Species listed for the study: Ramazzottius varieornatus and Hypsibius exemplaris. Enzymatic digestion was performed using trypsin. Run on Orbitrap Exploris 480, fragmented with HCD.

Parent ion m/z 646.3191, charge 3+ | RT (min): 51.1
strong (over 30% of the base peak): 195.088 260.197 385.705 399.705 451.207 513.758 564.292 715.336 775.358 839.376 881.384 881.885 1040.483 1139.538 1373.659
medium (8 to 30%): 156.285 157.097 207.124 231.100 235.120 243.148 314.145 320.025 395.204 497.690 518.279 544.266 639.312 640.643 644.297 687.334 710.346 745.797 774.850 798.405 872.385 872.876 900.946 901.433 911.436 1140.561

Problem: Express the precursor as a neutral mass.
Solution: Taking the proton mass 1.00728 off the m/z and then multiplying by 3 gives 1935.935 Da.

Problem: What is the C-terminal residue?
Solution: Residue: lysine (K).

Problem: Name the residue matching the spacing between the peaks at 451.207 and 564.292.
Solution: Spacing 113.085 -> leucine or isoleucine (L/I), residue mass 113.084.

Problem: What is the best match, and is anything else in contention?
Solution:
1) HGQQIPHVEYTEEEIK	99%

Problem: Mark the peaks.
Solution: 195.088 = b2, 207.124 = int PH-CO, 231.100 = int TE, 235.120 = int PH, 260.197 = y2, 314.145 = int GQQ, 399.705 = b7(2+), 451.207 = b4, 513.758 = b9(2+), 518.279 = y4, 564.292 = b5, 640.643 = parent-NH3(3+), 687.334 = y11(2+), 710.346 = b12(2+), 774.850 = b13(2+), 775.358 = b13(2+) 13C, 798.405 = b7, 839.376 = b14(2+), 911.436 = y7, 1040.483 = y8, 1139.538 = y9, 1373.659 = y11